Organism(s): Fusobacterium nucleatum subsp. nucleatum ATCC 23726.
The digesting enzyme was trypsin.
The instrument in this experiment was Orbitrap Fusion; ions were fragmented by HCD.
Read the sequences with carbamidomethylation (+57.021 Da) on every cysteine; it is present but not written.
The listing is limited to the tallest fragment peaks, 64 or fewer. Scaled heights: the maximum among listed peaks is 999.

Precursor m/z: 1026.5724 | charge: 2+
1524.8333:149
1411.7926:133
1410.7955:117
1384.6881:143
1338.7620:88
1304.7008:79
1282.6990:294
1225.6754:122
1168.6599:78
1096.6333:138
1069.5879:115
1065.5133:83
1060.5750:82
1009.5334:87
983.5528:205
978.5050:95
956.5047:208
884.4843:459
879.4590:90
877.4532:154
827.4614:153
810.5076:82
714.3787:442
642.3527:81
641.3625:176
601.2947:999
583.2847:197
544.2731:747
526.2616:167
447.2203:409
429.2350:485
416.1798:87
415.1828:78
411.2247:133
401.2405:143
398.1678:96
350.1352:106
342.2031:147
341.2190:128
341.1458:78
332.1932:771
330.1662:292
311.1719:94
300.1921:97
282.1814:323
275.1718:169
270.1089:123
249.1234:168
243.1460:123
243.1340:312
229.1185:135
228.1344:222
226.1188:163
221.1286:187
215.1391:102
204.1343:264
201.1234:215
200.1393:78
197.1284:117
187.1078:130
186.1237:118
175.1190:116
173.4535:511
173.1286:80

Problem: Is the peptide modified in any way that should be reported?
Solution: Yes, report deamidation on N17.

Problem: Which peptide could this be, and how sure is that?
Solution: VSLEVNKGEIVGLLGPN(+0.98)GAGK [confident]

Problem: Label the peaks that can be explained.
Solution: 173.13 = internal-SL-CO, 186.12 = y(2)-H2O, 187.11 = b(2), 201.12 = internal-SL, 204.13 = y(2), 215.14 = internal-LE-CO, 229.12 = internal-EV, 243.13 = internal-LE, 243.15 = internal-NK, 270.11 = internal-GPN(+0.98), 275.17 = y(3), 282.18 = b(3)-H2O, 300.19 = b(3), 330.17 = internal-SLE, 332.19 = y(4), 341.15 = internal-PN(+0.98)GA, 341.22 = internal-GLLG, 342.20 = internal-LEV, 398.17 = internal-PN(+0.98)GAG, 401.24 = a(4), 411.22 = b(4)-H2O, 429.24 = b(4), 447.22 = y(5), 544.27 = y(6), 601.29 = y(7), 642.35 = b(6), 714.38 = y(8), 827.46 = b(8), 884.48 = y(10), 956.50 = b(9), 983.55 = y(11), 1069.59 = b(10), 1096.63 = y(12), 1168.66 = b(11), 1225.68 = b(12), 1282.70 = y(14), 1338.76 = b(13), 1410.80 = y(15), 1411.79 = y(15) isotope, 1524.83 = y(16)

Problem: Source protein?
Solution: ABC transporter, ATP-binding protein (HMPREF0397_0631, D5RBP6), residues 22 to 42.

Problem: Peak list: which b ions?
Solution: b2, b3, b4, b6, b8, b9, b10, b11, b12 and b13.

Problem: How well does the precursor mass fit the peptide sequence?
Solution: m/z calculated: 1026.5704. Resulting error: +1.9 ppm.